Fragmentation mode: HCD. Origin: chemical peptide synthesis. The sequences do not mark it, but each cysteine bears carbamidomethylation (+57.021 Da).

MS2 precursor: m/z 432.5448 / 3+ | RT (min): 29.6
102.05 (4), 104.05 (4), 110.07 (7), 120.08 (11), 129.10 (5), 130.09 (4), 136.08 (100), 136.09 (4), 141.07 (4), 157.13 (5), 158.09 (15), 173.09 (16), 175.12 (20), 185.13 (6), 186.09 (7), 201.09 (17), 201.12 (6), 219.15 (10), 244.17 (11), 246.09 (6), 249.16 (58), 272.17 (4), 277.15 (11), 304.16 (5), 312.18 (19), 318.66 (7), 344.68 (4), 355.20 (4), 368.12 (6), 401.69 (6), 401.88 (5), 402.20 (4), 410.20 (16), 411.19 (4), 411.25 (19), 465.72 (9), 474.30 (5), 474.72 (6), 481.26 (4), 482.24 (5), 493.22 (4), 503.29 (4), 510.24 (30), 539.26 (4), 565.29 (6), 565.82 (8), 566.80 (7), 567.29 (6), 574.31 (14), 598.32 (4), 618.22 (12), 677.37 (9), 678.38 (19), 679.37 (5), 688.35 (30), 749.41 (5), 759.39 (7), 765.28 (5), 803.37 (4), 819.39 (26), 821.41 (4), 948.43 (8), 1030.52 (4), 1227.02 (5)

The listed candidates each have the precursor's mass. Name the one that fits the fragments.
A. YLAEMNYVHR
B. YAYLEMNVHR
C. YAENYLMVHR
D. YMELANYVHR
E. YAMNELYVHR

A

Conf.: 99%
Fragment annotation:
imm. E: 102.05
imm. M: 104.05
imm. H: 110.07
imm. Y: 136.08
LA-CO internal: 157.13
y1-NH3+: 158.09
AE-CO internal: 173.09
y1+: 175.12
LA internal: 185.13
AE internal: 201.09
MN internal: 246.09
a2+: 249.16
b2+: 277.15
y2+: 312.18
y5++: 344.68
y6-NH3++: 401.69
y6++: 410.20
y3+: 411.25
y7-H2O++: 465.72
y7++: 474.72
y8++: 510.24
y4+: 574.31
y5+: 688.35
y6+: 819.39
y7+: 948.43